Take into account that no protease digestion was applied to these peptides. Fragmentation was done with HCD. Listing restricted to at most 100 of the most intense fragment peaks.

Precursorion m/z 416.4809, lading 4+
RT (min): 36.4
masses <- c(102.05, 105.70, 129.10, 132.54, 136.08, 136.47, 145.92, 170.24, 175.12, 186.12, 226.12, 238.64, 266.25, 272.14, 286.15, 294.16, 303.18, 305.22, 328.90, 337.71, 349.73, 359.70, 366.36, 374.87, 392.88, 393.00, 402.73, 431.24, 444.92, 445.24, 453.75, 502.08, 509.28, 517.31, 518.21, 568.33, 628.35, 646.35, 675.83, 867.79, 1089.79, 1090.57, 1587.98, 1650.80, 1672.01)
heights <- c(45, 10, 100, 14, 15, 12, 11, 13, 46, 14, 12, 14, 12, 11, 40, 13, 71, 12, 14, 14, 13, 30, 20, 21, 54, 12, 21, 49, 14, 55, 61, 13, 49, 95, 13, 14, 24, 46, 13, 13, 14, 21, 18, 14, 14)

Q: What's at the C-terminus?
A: Arginine, i.e. R.

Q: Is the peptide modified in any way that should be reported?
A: No, none to report.

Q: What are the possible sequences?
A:
1) RRYLENGKETLQR (0.99)

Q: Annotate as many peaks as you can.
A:
* 175.12 = y1
* 303.18 = y2
* 517.31 = y4
* 646.35 = y5
* 238.64 = b3(2+)
* 359.70 = b5(2+)
* 445.24 = b7(2+)
* 509.28 = b8(2+)
* 286.15 = y2-NH3
* 186.12 = GK internal
* 102.05 = imm. E
* 136.08 = imm. Y

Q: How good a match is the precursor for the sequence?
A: Using the theoretical m/z of 416.4813, one obtains an error of -1.0 ppm.

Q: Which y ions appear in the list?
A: y1, y2, y4 and y5.

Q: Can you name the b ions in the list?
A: b3, b5, b7 and b8.